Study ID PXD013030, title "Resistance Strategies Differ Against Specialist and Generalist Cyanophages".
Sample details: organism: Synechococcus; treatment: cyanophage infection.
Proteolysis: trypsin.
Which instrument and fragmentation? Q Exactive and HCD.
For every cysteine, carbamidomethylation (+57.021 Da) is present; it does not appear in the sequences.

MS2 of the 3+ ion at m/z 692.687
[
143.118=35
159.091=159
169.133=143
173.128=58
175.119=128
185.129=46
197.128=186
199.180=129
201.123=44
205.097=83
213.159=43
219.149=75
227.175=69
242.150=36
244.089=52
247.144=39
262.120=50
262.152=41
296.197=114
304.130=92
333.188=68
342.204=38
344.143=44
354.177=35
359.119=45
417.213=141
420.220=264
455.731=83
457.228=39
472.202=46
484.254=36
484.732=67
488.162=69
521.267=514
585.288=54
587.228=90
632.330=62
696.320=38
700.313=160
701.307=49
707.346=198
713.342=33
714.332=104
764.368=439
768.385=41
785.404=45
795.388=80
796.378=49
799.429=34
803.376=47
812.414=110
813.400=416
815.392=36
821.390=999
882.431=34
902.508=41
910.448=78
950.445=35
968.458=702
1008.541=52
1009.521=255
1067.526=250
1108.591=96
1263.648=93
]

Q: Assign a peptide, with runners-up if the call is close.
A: LIDQDQ(deam)VPVVFGGWTSASR [very likely, 90%]; LIDQ(deam)DQVPVVFGGWTSASR [long shot, 5%]
Positional isomers that this scan does not fully resolve.

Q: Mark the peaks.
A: immonium W at 159.091 | int VP-CO at 169.133 | y1 at 175.119 | int VP at 197.128 | a2 at 199.180 | int FG at 205.097 | int VF-CO at 219.149 | b2 at 227.175 | int VF at 247.144 | int FGG at 262.120 | y2 at 262.152 | int VPV at 296.197 | y3 at 333.188 | b3 at 342.204 | int DQ(deam)V at 344.143 | y6 2+ at 354.177 | int DQD at 359.119 | y4 at 420.220 | int IDQD at 472.202 | y9 2+ at 484.732 | int DQDQ(deam) at 488.162 | y5 at 521.267 | b5 at 585.288 | y12 2+ at 632.330 | b6-H2O at 696.320 | y6 at 707.346 | b6 at 714.332 | y7 at 764.368 | a7 at 785.404 | b7-H2O at 795.388 | b7-NH3 at 796.378 | y8-H2O at 803.376 | b7 at 813.400 | y8 at 821.390 | b8 at 910.448 | y9-H2O at 950.445 | y9 at 968.458 | b9 at 1009.521 | y10 at 1067.526 | b10 at 1108.591 | y12 at 1263.648

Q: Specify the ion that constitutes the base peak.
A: m/z 821.390 is due to y8, that is, the last 8 residues (GGWTSASR), charge 1+.

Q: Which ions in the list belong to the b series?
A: b2, b3, b5, b6, b7, b8, b9 and b10.